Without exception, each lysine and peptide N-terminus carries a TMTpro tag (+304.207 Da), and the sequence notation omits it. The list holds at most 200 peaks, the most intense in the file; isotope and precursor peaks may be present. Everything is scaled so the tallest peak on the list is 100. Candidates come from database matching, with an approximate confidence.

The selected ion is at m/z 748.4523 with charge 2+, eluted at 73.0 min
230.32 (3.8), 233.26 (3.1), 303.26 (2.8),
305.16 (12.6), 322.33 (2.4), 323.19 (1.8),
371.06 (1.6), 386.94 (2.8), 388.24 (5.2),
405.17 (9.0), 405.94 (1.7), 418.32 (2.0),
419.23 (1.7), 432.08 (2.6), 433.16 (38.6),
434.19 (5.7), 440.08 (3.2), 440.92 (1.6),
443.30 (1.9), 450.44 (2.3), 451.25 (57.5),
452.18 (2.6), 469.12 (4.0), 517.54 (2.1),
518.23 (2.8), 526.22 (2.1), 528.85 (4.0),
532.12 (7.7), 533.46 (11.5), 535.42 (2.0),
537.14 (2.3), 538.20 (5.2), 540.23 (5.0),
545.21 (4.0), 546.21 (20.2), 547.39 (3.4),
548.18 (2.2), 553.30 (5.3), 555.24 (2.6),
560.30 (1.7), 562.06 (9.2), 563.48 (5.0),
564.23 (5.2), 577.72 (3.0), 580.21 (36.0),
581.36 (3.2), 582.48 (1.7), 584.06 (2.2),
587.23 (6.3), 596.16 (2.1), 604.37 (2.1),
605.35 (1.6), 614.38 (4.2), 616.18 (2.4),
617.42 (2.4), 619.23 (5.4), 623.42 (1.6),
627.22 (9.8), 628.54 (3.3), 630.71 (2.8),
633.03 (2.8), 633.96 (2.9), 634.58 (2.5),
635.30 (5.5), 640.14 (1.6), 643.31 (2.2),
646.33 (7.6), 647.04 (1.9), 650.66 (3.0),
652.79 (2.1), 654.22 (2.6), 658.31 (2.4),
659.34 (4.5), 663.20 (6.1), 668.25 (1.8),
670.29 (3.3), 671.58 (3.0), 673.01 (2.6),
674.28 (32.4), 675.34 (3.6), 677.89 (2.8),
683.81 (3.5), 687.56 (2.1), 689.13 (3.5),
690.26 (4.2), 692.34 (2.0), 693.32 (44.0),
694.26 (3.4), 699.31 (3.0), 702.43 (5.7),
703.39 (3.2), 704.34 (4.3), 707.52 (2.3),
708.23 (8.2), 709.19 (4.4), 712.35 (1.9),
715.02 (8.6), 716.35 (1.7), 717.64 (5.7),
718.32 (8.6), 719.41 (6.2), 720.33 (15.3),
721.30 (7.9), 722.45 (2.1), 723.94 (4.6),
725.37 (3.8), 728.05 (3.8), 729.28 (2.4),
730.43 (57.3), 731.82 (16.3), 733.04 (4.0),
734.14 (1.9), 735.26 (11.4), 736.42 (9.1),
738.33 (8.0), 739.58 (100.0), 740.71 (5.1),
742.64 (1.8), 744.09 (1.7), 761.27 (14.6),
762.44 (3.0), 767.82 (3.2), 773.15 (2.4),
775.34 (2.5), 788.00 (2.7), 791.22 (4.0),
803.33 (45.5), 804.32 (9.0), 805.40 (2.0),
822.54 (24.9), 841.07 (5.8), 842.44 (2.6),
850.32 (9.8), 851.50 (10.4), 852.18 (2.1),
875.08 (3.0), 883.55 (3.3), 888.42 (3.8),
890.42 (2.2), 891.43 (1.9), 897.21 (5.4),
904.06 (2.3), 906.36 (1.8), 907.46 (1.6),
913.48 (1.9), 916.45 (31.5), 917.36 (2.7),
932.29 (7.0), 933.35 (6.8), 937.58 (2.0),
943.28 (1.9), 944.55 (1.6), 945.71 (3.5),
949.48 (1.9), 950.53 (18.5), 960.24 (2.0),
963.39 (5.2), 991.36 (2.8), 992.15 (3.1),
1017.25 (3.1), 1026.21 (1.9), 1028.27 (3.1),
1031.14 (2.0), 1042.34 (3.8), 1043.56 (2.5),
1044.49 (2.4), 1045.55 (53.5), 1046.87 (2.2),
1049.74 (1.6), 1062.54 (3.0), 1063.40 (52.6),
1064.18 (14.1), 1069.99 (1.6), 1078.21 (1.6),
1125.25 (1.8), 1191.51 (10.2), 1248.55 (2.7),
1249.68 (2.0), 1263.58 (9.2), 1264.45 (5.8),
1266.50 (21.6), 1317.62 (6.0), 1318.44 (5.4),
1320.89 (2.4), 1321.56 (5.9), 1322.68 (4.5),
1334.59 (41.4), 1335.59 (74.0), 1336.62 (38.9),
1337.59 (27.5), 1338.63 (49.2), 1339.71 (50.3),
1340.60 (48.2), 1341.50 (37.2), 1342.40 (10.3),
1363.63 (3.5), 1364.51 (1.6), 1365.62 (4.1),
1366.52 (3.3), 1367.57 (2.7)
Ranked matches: {"QLQELEK": "98%"}
Molecular formula: C54[13C]14H116N12[15N]4O20 | Precursor mass error: -0.2 ppm
Matched peaks:
a1	405.17
b1	433.16
y1	451.25
y1 iso1	452.18
a2	518.23
b2	546.21
b2 iso1	547.39
y2	580.21
y2 iso1	581.36
a3	646.33
b3	674.28
y3	693.32
y3 iso1	694.26
p-H2O²⁺	739.58
b4	803.33
y4	822.54
b5	916.45
b5 iso1	917.36
y5	950.53
b6	1045.55
y6	1063.40

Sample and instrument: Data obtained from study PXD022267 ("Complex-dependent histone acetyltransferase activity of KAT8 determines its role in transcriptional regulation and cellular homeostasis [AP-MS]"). The sample was sourced from Homo sapiens. Anti-FLAG M2 immunoprecipitation from THP-1 lysates, on-bead LysC/trypsin digestion, TMTpro 16-plex labelling, high-pH reversed-phase fractionation into superfractions; nanoAcquity UPLC, 50 cm EasySpray column, Orbitrap Fusion Lumos SPS-MS3. Sample conditions: strain: THP-1; material: cells, anti-FLAG immunoprecipitate; treatment: anti-FLAG pull-down; mixed bait: parental, FLAG-KANSL2, FLAG-KANSL3, FLAG-KAT8. Protein digestion was performed with trypsin. Spectra were recorded on Orbitrap Fusion Lumos using CID fragmentation. Fragment masses are of low resolution, good to about 0.5 m/z.